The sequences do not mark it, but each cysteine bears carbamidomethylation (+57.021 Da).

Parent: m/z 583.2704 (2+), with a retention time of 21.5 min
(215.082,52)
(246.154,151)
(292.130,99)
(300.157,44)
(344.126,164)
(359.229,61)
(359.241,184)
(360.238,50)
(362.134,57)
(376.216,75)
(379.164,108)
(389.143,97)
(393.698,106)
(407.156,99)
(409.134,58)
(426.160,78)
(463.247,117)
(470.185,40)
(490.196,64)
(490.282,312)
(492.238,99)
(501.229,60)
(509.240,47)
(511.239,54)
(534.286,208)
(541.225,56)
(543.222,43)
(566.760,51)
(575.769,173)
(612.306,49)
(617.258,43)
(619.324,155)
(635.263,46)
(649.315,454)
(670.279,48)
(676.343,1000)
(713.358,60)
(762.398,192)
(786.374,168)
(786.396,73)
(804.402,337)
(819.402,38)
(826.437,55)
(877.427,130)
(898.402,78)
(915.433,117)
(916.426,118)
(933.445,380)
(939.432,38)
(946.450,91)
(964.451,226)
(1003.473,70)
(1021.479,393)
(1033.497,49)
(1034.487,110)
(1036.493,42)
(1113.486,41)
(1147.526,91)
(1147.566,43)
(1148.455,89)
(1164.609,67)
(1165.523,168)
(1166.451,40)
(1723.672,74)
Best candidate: MTEQGEMIAR
Estimated confidence: near certain, 99%
Alternative assignments: n/a
Precursor error: -0.4 ppm | Bonds covered: 8 of 9 | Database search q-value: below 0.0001 | Protein: Phosphoenolpyruvate carboxylase (ppc, Q9A871) | Species: Caulobacter vibrioides | Measured neutral mass: 1164.526 Da
Peak identities: 215.082 = b2-H2O+, 246.154 = y2+, 344.126 = b3-H2O+, 359.241 = y3+, 362.134 = b3+, 393.698 = y7-H2O++, 490.196 = b4+, 490.282 = y4+, 509.240 = y9-NH3++, 619.324 = y5+, 676.343 = y6+, 786.396 = y7-H2O+, 804.402 = y7+, 915.433 = y8-H2O+, 916.426 = y8-NH3+, 933.445 = y8+, 1034.487 = y9+

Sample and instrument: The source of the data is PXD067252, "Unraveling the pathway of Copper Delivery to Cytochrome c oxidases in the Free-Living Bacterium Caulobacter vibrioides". Sample origin: Caulobacter vibrioides NA1000. Sample conditions: strain: NA1000; material: whole cells. The digesting enzyme was trypsin. Acquisition instrument: timsTOF Pro.